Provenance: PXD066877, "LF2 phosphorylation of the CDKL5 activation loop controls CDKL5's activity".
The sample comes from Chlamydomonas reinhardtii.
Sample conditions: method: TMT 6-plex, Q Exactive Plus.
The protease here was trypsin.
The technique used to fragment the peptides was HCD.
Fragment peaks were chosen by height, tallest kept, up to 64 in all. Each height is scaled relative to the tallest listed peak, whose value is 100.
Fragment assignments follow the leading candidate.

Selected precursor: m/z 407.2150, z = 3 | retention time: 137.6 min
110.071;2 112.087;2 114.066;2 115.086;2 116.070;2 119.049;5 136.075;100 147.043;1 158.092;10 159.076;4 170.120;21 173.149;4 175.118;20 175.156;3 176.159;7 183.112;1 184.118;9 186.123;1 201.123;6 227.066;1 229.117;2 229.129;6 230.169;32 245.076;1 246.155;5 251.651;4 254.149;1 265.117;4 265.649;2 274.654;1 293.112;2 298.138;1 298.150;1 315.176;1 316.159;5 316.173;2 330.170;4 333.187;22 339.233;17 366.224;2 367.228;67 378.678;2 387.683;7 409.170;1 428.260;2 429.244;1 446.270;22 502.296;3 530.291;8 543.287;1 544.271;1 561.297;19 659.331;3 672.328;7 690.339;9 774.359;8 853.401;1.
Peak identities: imm(Y) 136.08, b1 367.23, whole tag 230.17, y4 446.27, y3 333.19, y1 175.12, y5 561.30, a1 339.23, y1-NH3 158.09, b1++ 184.12, y6 690.34, b2 530.29, b4 774.36, b4++ 387.68, y6-H2O 672.33, y2-NH3 229.13, internal-LS 201.12, y2 246.16, y3-NH3 316.16, b3++ 330.17, internal-YE-CO 265.12, internal-SA 159.08, a2 502.30, b3 659.33, imm(H) 110.07, b2++ 265.65, y4-H2O 428.26, imm(R-NH3) 112.09, b4-H2O++ 378.68, internal-DL 229.12, internal-YE 293.11, y5-NH3 544.27, y7 853.40, internal-ED 245.08, internal-LS-H2O 183.11, y5-H2O 543.29, internal-ED-H2O 227.07, y4-NH3 429.24, y3-H2O 315.18
Best hit: (tmt)-HYEDLSAR
Confidence: 0.99
Modifications: a TMT 6/10/11-plex tag on the N-terminus; Calculated monoisotopic mass: 1218.6196 Da; Intensity explained: 87%; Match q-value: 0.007; Source protein: Nucleoside diphosphate kinase (CHLRE_16g650550v5, A8J9H8); Position in protein: 50-57; Protein's organism: Chlamydomonas reinhardtii; Precursor neutral mass: 1218.623 Da